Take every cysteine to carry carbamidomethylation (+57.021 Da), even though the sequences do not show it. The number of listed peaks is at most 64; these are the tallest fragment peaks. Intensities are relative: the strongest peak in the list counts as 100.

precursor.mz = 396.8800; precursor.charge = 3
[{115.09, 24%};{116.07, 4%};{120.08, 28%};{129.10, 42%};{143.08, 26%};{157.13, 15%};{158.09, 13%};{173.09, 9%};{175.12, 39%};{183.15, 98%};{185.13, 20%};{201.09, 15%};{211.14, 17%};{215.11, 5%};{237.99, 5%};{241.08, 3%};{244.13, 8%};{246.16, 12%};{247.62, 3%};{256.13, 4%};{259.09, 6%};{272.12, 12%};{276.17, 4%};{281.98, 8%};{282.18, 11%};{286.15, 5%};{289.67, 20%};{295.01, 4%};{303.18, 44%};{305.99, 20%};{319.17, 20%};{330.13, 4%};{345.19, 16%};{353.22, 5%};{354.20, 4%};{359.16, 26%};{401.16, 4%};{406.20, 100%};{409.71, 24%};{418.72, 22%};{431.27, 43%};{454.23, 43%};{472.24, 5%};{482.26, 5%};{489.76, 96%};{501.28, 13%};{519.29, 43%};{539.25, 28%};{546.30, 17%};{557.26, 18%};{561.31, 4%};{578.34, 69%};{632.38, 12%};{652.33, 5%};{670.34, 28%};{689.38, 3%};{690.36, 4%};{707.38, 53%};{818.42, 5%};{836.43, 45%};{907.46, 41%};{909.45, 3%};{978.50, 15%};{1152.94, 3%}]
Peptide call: PIAAEEFKQR (confidence 90%)
Modified residues: none
Formula: C53H85N15O16
Monoisotopic mass: 1187.6299 Da
Protein's organism: Homo sapiens
Interpreted peaks: 183.15 [a2], 489.76 [y8 2+], 578.34 [y4], 707.38 [y5], 836.43 [y6], 303.18 [y2], 454.23 [y7 2+], 431.27 [y3], 907.46 [y7], 175.12 [y1], 120.08 [immonium F], 143.08 [int. AA], 409.71 [y6-H2O 2+], 115.09 [int. AA-CO], 418.72 [y6 2+], 289.67 [y4 2+], 185.13 [int. IA], 211.14 [b2], 546.30 [y9 2+], 345.19 [y5-H2O 2+], 978.50 [y8], 201.09 [int. AE], 157.13 [int. IA-CO], 158.09 [y1-NH3], 272.12 [int. AAE], 282.18 [b3], 173.09 [int. AE-CO], 259.09 [int. EE], 353.22 [b4], 818.42 [y6-H2O], 286.15 [y2-NH3], 482.26 [b5], 401.16 [int. AAEE], 690.36 [y5-NH3], 330.13 [int. AEE], 354.20 [y5 2+], 561.31 [y4-NH3], 276.17 [int. FK], 689.38 [y5-H2O], 241.08 [int. EE-H2O]

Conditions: Organism(s): Homo sapiens. How were the ions fragmented? By HCD.